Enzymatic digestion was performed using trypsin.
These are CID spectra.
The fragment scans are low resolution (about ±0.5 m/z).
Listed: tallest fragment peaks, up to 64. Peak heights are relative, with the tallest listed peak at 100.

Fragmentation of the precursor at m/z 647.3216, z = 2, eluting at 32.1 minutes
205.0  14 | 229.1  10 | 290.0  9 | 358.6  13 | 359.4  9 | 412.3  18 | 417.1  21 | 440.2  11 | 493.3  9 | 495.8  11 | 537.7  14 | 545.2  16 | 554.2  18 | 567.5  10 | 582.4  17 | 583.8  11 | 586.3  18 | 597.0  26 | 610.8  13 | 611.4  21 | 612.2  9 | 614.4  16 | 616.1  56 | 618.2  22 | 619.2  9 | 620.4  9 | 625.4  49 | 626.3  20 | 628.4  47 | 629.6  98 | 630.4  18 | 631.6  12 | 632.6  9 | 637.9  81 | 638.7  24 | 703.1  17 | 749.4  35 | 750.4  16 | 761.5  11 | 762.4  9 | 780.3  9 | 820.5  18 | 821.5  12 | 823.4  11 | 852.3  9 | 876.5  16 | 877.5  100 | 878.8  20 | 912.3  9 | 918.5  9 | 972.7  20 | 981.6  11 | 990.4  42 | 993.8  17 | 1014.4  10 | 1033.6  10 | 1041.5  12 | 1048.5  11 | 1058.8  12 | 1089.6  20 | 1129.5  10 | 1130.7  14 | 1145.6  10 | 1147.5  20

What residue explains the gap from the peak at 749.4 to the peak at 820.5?
A difference of 71.1 is observed; it matches alanine (A), residue mass 71.0.

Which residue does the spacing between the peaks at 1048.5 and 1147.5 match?
Difference 99.0, in line with valine (V) (residue mass 99.1).

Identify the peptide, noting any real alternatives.
GM(+15.99)VIGASEGTEVK
Posterior probability: 0.99

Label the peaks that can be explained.
* 749.4 = y7
* 820.5 = y8
* 877.5 = y9
* 990.4 = y10
* 495.8 = y10++
* 1089.6 = y11
* 205.0 = b2
* 417.1 = b4
* 545.2 = b6
* 761.5 = b8
* 1048.5 = b11
* 1147.5 = b12
* 614.4 = b7-H2O
* 1129.5 = b12-H2O
* 637.9 = precursor-H2O++
* 750.4 = y7 13C
* 821.5 = y8 13C

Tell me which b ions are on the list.
b2, b4, b6, b8, b11 and b12.

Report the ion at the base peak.
The signal at m/z 877.5 is annotated y9: the last 9 residues (GASEGTEVK), charge 1+.